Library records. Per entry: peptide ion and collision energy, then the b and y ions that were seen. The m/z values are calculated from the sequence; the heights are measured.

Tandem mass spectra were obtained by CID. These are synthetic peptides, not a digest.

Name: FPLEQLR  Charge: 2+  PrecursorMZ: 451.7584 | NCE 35
BEGIN PEAKS
* 175.119  3 (y1)
* 245.128  8 (b2)
* 288.203  2 (y2)
* 329.698  5 (y5++)
* 358.213  2 (b3)
* 378.224  100 (y6++)
* 416.262  9 (y3)
* 487.255  2 (b4)
* 545.304  20 (y4)
* 658.388  36 (y5)
* 728.398  1 (b6)
* 755.441  8 (y6)
END PEAKS

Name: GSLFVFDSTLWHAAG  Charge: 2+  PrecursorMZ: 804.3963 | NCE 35
BEGIN PEAKS
* 258.145  1 (b3)
* 355.172  17 (y4)
* 405.213  7 (b4)
* 504.282  23 (b5)
* 541.252  33 (y5)
* 602.293  1 (y11++)
* 651.350  12 (b6)
* 654.336  29 (y6)
* 675.828  6 (y12++)
* 695.843  31 (b12++)
* 731.362  57 (b13++)
* 755.383  15 (y7)
* 766.377  100 (b7)
* 842.416  21 (y8)
* 853.409  8 (b8)
* 954.457  15 (b9)
* 957.442  40 (y9)
* 1067.541  17 (b10)
* 1104.511  94 (y10)
* 1203.579  27 (y11)
* 1253.620  20 (b11)
* 1350.648  6 (y12)
* 1390.679  17 (b12)
* 1461.716  2 (b13)
END PEAKS

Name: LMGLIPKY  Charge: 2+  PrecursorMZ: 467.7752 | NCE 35
BEGIN PEAKS
* 182.081  22 (y1)
* 245.132  24 (b2)
* 302.153  7 (b3)
* 310.176  3 (y2)
* 345.713  1 (y6++)
* 377.238  12 (b7++)
* 407.229  42 (y3)
* 411.233  3 (y7++)
* 415.237  16 (b4)
* 520.313  25 (y4)
* 528.321  23 (b5)
* 625.374  2 (b6)
* 633.397  3 (y5)
* 690.419  100 (y6)
* 753.469  21 (b7)
* 821.459  5 (y7)
END PEAKS

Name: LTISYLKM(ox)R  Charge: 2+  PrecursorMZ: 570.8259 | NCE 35
BEGIN PEAKS
* 175.119  4 (y1)
* 215.139  10 (b2)
* 282.170  2 (y4++)
* 322.154  12 (y2)
* 328.223  2 (b3)
* 363.702  5 (y5++)
* 407.218  26 (y6++)
* 415.255  7 (b4)
* 450.249  23 (y3)
* 463.760  100 (y7++)
* 483.770  2 (b8++)
* 514.284  45 (y8++)
* 563.333  37 (y4)
* 578.318  2 (b5)
* 691.403  5 (b6)
* 726.397  37 (y5)
* 813.429  72 (y6)
* 819.497  2 (b7)
* 926.513  30 (y7)
* 966.533  5 (b8)
* 1027.560  1 (y8)
END PEAKS

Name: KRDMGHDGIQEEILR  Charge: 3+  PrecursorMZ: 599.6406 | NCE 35
BEGIN PEAKS
* 175.119  7 (y1)
* 201.147  4 (y3++)
* 266.139  1 (b4++)
* 285.203  9 (b2)
* 288.203  8 (y2)
* 294.650  3 (b5++)
* 330.190  3 (y5++)
* 363.179  38 (b6++)
* 394.219  3 (y6++)
* 400.230  23 (b3)
* 401.287  22 (y3)
* 420.693  54 (b7++)
* 449.203  32 (b8++)
* 450.761  8 (y7++)
* 479.272  8 (y8++)
* 505.745  100 (b9++)
* 530.330  46 (y4)
* 531.271  26 (b4)
* 536.785  11 (y9++)
* 569.775  53 (b10++)
* 588.292  64 (b5)
* 605.315  7 (y10++)
* 633.826  5 (y11++)
* 634.296  24 (b11++)
* 659.372  57 (y5)
* 698.817  22 (b12++)
* 699.346  26 (y12++)
* 725.351  23 (b6)
* 755.359  22 (b13++)
* 756.859  16 (y13++)
* 787.431  85 (y6)
* 811.901  18 (b14++)
* 834.910  38 (y14++)
* 840.378  11 (b7)
* 897.400  3 (b8)
* 900.515  12 (y7)
* 957.536  50 (y8)
* 1010.484  5 (b9)
* 1072.563  19 (y9)
END PEAKS

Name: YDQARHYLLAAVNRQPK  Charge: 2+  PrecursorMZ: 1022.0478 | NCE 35
BEGIN PEAKS
* 634.294  3 (b5)
* 651.833  2 (b11++)
* 783.455  1 (y13++)
* 812.474  2 (y7)
* 818.973  23 (y14++)
* 836.439  11 (b14++)
* 883.511  100 (y8)
* 900.469  9 (b15++)
* 940.516  2 (y16++)
* 948.995  5 (b16++)
* 996.595  3 (y9)
* 1047.501  2 (b8)
* 1109.679  2 (y10)
* 1160.585  2 (b9)
* 1231.622  2 (b10)
* 1272.742  3 (y11)
* 1401.727  2 (b12)
* 1409.801  6 (y12)
* 1515.770  2 (b13)
END PEAKS

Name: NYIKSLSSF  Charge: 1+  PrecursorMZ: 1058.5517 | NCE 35
BEGIN PEAKS
* 391.198  100 (b3)
* 519.293  11 (b4)
* 540.266  3 (y5)
* 606.325  50 (b5)
* 668.361  93 (y6)
* 719.409  77 (b6)
* 781.445  59 (y7)
* 806.441  72 (b7)
* 893.473  74 (b8)
* 944.509  9 (y8)
END PEAKS

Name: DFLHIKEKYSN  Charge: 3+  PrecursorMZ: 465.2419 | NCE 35
BEGIN PEAKS
* 263.103  11 (b2)
* 376.187  2 (b3)
* 377.716  2 (b6++)
* 384.698  4 (y6++)
* 441.240  10 (y7++)
* 442.237  3 (b7++)
* 509.769  26 (y8++)
* 511.251  3 (y4)
* 513.246  3 (b4)
* 566.311  100 (y9++)
* 587.816  1 (b9++)
* 626.330  2 (b5)
* 631.332  6 (b10++)
* 640.294  12 (y5)
* 768.389  2 (y6)
* 881.473  3 (y7)
END PEAKS

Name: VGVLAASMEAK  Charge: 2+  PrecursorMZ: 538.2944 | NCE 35
BEGIN PEAKS
* 157.097  3 (b2)
* 218.150  6 (y2)
* 256.166  27 (b3)
* 347.193  6 (y3)
* 354.173  2 (y7++)
* 369.250  21 (b4)
* 410.715  4 (y8++)
* 440.287  41 (b5)
* 460.250  20 (y9++)
* 478.233  18 (y4)
* 488.760  3 (y10++)
* 511.324  26 (b6)
* 565.265  36 (y5)
* 598.356  10 (b7)
* 636.302  87 (y6)
* 707.339  100 (y7)
* 729.396  5 (b8)
* 820.423  66 (y8)
* 858.439  24 (b9)
* 919.492  9 (y9)
* 929.476  10 (b10)
* 976.513  9 (y10)
END PEAKS

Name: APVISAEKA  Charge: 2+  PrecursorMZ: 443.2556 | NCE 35
BEGIN PEAKS
* 169.097  18 (b2)
* 218.150  4 (y2)
* 268.166  22 (b3)
* 347.193  3 (y3)
* 359.211  7 (y7++)
* 381.250  25 (b4)
* 398.732  9 (b8++)
* 407.737  100 (y8++)
* 418.230  11 (y4)
* 468.282  5 (b5)
* 505.262  68 (y5)
* 539.319  2 (b6)
* 618.346  57 (y6)
* 668.361  18 (b7)
* 717.414  42 (y7)
* 796.456  3 (b8)
* 814.467  3 (y8)
END PEAKS